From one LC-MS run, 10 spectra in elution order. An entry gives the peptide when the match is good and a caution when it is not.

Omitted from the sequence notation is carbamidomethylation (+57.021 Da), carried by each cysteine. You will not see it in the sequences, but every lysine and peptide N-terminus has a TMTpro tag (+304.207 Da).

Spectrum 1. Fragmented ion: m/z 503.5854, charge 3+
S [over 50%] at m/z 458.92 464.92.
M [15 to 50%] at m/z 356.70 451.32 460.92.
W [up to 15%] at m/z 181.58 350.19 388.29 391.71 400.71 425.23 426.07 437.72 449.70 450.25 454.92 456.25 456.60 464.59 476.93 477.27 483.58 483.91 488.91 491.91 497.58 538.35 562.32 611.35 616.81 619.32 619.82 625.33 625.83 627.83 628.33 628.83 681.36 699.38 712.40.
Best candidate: SS[+79.9663]THTCK (0.40) / S[+79.9663]STHTCK (0.35) / SST[+79.9663]HTCK (0.20)
Marked peaks under the best match: {"350.19": "b4-98^2", "356.70": "y3^2", "400.71": "b5-98^2", "425.23": "y4^2", "449.70": "b5^2", "451.32": "y1", "497.58": "parent-18^3", "562.32": "b3-98", "611.35": "y2", "699.38": "b4-98", "712.40": "y3"}

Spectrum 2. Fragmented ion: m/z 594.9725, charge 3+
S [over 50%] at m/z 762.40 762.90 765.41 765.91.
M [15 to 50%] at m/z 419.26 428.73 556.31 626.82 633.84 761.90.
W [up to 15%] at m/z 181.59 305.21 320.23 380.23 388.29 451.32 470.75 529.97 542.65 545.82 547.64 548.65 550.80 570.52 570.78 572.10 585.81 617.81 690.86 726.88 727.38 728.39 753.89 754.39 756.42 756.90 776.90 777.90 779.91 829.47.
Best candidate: NPS[+79.9663]RDTYNK (0.90)
Marked peaks: {"305.21": "whole tag", "419.26": "b1", "428.73": "b5-98^2", "451.32": "y1", "550.80": "y6^2", "617.81": "b8-98^2", "633.84": "y8-98^2", "829.47": "y4"}

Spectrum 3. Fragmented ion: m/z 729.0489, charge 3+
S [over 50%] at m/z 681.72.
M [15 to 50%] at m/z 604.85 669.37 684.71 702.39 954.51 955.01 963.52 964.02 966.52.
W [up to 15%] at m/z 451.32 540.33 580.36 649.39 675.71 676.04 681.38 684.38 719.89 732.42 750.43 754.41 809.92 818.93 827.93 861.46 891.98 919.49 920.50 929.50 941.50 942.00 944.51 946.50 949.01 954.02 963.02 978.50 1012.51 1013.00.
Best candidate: NNNKEETS[+79.9663]EK (0.95)
Marked peaks: {"451.32": "y1", "540.33": "b4^2", "580.36": "y2", "604.85": "b5^2", "649.39": "y3-98", "669.37": "b6^2", "719.89": "b7^2", "750.43": "y4-98", "754.41": "b8-98^2", "818.93": "b9-98^2"}

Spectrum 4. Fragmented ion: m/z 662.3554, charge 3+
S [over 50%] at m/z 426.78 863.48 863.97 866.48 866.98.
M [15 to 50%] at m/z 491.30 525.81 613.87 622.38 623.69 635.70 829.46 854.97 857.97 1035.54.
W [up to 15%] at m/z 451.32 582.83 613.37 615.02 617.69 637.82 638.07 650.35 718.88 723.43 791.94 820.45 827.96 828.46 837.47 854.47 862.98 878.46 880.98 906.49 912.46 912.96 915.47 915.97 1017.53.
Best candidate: KDES[+79.9663]NTGNK (0.99)
Marked peaks: {"426.78": "b2^2", "451.32": "y1", "491.30": "b3^2", "525.81": "b4-98^2", "582.83": "b5-98^2", "622.38": "y3", "718.88": "b8-98^2", "723.43": "y4", "820.45": "y5-17", "837.47": "y5", "906.49": "y6-98", "1035.54": "y7-98"}

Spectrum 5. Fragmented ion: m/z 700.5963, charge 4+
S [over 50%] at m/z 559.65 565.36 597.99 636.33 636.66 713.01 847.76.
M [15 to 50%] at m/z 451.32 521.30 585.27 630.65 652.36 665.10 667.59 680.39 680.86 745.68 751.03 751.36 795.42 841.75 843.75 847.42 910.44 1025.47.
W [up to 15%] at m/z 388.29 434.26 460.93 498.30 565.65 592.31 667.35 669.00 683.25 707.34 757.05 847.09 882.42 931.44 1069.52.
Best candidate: ENNKREIS[+79.9663]DDDDDNK (0.99)
Marked peaks: {"434.26": "b1", "451.32": "y1", "498.30": "b7^3", "565.36": "y2", "592.31": "b9^3", "630.65": "b10^3", "680.39": "y3", "745.68": "b13^3", "751.36": "y13^3", "795.42": "y4", "910.44": "y5", "1025.47": "y6", "1069.52": "y12^2"}

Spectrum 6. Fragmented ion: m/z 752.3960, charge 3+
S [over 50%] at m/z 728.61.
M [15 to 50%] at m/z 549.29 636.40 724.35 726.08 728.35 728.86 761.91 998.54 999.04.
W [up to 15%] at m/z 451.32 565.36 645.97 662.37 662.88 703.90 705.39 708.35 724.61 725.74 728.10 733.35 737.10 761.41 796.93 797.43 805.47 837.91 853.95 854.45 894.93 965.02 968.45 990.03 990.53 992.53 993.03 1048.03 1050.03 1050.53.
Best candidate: EDVNEKDT[+79.9663]ANK (0.90)
Marked peaks: {"451.32": "y1", "549.29": "b2", "565.36": "y2", "636.40": "y3", "662.37": "b6^2", "662.88": "b6^2 13C", "761.41": "b8-98^2", "761.91": "b8-98^2 13C", "796.93": "b9-98^2", "797.43": "b9-98^2 13C", "853.95": "y9^2", "854.45": "y9^2 13C"}

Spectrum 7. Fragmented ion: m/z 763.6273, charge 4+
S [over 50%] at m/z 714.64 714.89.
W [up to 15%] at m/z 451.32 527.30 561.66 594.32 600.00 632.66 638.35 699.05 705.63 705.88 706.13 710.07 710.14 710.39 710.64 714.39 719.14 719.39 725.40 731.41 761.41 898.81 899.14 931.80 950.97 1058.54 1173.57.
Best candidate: NLNDIS[+79.9663]DDNKT[+79.9663]STREEK (0.75) / NLNDIS[+79.9663]DDNKTS[+79.9663]TREEK (0.10)
Marked peaks under the best match: {"451.32": "y1", "527.30": "y6^2", "594.32": "y9^3", "632.66": "y10^3", "761.41": "b4", "950.97": "b11-98^2", "1058.54": "b7-98", "1173.57": "b8-98"}

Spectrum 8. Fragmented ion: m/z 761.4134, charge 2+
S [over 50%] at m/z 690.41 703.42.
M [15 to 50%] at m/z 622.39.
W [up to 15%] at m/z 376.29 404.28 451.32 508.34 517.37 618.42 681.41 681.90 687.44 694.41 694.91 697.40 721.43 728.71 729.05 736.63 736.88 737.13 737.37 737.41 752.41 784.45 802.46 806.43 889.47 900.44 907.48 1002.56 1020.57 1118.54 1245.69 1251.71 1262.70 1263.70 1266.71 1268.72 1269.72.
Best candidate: VITS[+79.9663]DNGK (0.99)
Marked peaks: {"376.29": "a1", "404.28": "b1", "451.32": "y1", "508.34": "y2", "517.37": "b2", "618.42": "b3", "622.39": "y3", "687.44": "b4-98", "737.41": "y4", "752.41": "parent-18^2", "802.46": "b5-98", "806.43": "y5-98", "900.44": "b5", "907.48": "y6-98", "1020.57": "y7-98", "1118.54": "y7"}

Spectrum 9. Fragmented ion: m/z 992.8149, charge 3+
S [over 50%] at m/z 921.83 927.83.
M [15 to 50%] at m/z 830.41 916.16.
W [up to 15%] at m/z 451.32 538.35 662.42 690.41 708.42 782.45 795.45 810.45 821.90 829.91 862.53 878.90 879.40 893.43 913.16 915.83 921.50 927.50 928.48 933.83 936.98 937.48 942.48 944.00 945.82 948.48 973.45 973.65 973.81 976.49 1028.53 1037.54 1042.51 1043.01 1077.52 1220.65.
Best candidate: RQQSNISNS[+79.9663]NQDTLLSTS[+79.9663]SK (0.25) / RQQSNIS[+79.9663]NSNQDTLLSTS[+79.9663]SK (0.20) / RQQS[+79.9663]NISNSNQDTLLSTS[+79.9663]SK (0.15) / RQQSNISNS[+79.9663]NQDTLLST[+79.9663]SSK (0.05)
Marked peaks under the best match: {"451.32": "y1", "538.35": "y2", "708.42": "y4-98", "795.45": "y5-98", "829.91": "b12-98^2", "830.41": "b12-98^2 13C", "878.90": "b12^2", "879.40": "b12^2 13C", "893.43": "y5", "936.98": "b14-98^2", "937.48": "b14-98^2 13C", "1042.51": "b15^2", "1077.52": "b16-17^2", "1220.65": "y8"}

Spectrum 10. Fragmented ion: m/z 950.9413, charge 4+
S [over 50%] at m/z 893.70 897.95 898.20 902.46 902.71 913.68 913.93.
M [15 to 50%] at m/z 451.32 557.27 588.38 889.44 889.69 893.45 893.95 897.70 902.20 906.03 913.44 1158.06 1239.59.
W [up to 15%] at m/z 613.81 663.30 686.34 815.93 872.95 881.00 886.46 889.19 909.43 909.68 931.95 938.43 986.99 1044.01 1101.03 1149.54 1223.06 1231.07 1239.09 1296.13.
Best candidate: RESSS[+79.9663]S[+79.9663]LLYNNNNNNNMNNINNNIHK (0.10) / RES[+79.9663]SSS[+79.9663]LLYNNNNNNNMNNINNNIHK (0.10) / RESS[+79.9663]S[+79.9663]SLLYNNNNNNNMNNINNNIHK (0.10) / RESS[+79.9663]SS[+79.9663]LLYNNNNNNNMNNINNNIHK (0.10)
Marked peaks under the best match: {"451.32": "y1", "557.27": "b7-98^2", "588.38": "y2", "613.81": "b8-98^2", "1239.09": "y18^2", "1239.59": "y18^2 13C"}

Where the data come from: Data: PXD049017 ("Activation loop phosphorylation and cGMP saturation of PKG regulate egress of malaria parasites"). Species sampled: Plasmodium falciparum 3D7. The study examines how stimulation loop phosphorylation (T695) and cGMP binding regulate the Plasmodium falciparum cGMP-dependent protein kinase PKG during egress. Schizonts from a PKG-GFP control line and rapamycin-treated T695A and T695E mutant lines were synchronised with compound 2, released for 15 minutes, and profiled by TMTpro 18-plex phosphoproteomics. All conditions are mixed in each run. Experimental condition: strain: 3D7; material: schizonts; treatment: compound 2 for 2 h then washout for 15 min; extract: phosphopeptides (SMOAC TiO2 and Fe-NTA), high pH reversed-phase fraction; tmt mix: PKG-GFP control, pkg T695A and pkg T695E lines (rapamycin treated), 3 biological x 2 technical replicates; fraction: 4. Enzyme: trypsin. Fragment spectra were generated by CID and measured on Orbitrap Eclipse.